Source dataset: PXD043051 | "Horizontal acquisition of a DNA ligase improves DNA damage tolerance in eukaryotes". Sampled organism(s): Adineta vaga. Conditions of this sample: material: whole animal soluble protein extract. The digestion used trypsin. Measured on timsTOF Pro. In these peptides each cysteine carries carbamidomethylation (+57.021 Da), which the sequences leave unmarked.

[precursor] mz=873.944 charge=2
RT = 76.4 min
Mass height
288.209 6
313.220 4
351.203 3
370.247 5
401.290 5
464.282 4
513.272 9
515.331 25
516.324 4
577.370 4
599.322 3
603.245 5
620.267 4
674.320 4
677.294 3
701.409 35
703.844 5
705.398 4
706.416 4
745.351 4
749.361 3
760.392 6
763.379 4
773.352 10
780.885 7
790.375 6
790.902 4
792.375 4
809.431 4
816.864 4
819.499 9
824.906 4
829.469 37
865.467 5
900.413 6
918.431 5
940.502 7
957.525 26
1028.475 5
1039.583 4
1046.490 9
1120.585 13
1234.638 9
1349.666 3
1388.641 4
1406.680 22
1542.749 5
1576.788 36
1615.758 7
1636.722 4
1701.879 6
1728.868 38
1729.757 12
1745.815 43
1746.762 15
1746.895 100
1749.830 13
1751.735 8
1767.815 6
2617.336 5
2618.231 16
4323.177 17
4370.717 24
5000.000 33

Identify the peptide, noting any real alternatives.
  GLGIGDNYQQWNLLR | probable, 90%

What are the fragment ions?
mz,ion
1746.895,precursor
829.469,y6
1576.788,y13
701.409,y5
957.525,y7
515.331,y4
1406.680,y11
1120.585,y8
773.352,b8-NH3
1234.638,y9
513.272,b6
1046.490,b10
940.502,y7-NH3
790.375,b8
900.413,b9-H2O
760.392,y12^2
703.844,y11^2
918.431,b9
1028.475,b10-H2O
401.290,y3
1349.666,y10
Likely also present: EQSCSDGYLEIIGFK (2+), giving y3 351.203, y5 577.370, y6 706.416, y7 819.499, y9 1039.583